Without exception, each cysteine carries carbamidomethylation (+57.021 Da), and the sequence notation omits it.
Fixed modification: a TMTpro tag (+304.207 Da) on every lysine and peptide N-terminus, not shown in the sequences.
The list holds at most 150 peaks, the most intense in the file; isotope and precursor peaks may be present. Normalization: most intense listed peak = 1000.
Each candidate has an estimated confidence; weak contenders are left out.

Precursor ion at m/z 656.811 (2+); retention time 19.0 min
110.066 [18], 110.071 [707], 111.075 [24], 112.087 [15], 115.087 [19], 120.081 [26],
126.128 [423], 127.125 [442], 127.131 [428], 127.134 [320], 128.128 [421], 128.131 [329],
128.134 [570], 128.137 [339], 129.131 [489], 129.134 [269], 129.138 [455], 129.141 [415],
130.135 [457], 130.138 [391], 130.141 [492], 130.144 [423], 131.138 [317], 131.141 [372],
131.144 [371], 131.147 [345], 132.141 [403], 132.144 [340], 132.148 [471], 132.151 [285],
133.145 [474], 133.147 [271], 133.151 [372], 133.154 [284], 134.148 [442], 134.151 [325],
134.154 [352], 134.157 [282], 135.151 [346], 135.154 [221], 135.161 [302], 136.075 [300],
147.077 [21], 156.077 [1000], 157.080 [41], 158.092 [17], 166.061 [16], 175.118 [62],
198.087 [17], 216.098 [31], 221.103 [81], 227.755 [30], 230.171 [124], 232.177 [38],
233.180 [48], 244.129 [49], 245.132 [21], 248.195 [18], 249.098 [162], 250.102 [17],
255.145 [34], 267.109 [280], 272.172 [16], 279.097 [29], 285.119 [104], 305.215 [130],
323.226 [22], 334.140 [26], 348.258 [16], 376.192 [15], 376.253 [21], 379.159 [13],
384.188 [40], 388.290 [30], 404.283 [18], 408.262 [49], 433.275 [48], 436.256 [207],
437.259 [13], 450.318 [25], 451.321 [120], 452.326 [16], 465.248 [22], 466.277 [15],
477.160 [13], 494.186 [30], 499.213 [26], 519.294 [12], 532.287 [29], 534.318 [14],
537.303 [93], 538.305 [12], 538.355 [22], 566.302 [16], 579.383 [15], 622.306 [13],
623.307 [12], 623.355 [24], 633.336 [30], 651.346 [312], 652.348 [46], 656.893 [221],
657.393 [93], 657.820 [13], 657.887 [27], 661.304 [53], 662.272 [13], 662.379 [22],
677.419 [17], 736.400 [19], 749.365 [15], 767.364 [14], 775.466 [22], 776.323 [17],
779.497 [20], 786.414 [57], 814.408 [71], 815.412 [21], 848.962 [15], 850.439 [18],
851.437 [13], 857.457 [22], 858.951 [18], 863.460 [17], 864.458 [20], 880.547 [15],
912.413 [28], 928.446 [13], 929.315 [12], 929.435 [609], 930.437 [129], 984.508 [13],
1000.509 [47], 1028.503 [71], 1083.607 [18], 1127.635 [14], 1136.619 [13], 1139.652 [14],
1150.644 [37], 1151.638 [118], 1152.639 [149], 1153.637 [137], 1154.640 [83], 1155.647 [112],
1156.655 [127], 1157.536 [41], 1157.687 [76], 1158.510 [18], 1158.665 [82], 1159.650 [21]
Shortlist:
* MTNYDVEH (confidence 99%)
Modified residues: only the fixed ones
Formula: C50[13C]7H86N12[15N]2O19S
Share of listed intensity explained: 85%
Source protein: Annexin A6 (ANXA6, P08133)
Position in protein: 569-576
Protein's organism: Homo sapiens
Observed mass: 1311.607 Da
Specificity: one end was not made by the enzyme
Residues the ladder does not order: none
Matched peaks:
110.071 → H immonium
111.075 → H immonium M+1
126.128 → tag reporter
127.125 → tag reporter
127.131 → tag reporter
127.134 → tag reporter
128.128 → tag reporter
128.131 → tag reporter
128.134 → tag reporter
128.137 → tag reporter
129.131 → tag reporter
129.134 → tag reporter
129.138 → tag reporter
129.141 → tag reporter
130.135 → tag reporter
130.138 → tag reporter
130.141 → tag reporter
130.144 → tag reporter
131.138 → tag reporter
131.141 → tag reporter
131.144 → tag reporter
131.147 → tag reporter
132.141 → tag reporter
132.144 → tag reporter
132.148 → tag reporter
132.151 → tag reporter
133.145 → tag reporter
133.147 → tag reporter
133.151 → tag reporter
133.154 → tag reporter
134.148 → tag reporter
134.151 → tag reporter
134.154 → tag reporter
134.157 → tag reporter
135.151 → tag reporter
135.154 → tag reporter
135.161 → tag reporter
136.075 → Y immonium
156.077 → y1
157.080 → y1 M+1
198.087 → int(TN-H2O)
216.098 → int(TN)
267.109 → y2-H2O
279.097 → int(YD)
285.119 → y2
305.215 → cleaved tag
379.159 → int(TNY)
384.188 → y3
408.262 → a1
436.256 → b1
437.259 → b1 M+1
494.186 → int(TNYD)
499.213 → y4
519.294 → b2-H2O
537.303 → b2
538.305 → b2 M+1
623.355 → a3
633.336 → b3-H2O
651.346 → b3
652.348 → b3 M+1
662.272 → y5
776.323 → y6
786.414 → a4
814.408 → b4
815.412 → b4 M+1
912.413 → b5-NH3
929.435 → b5
930.437 → b5 M+1
1000.509 → a6
1028.503 → b6
1157.536 → b7

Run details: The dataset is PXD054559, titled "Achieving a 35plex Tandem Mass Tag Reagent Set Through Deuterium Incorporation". The sample is from Homo sapiens. Peptides were produced with trypsin as the protease. Fragmented by HCD.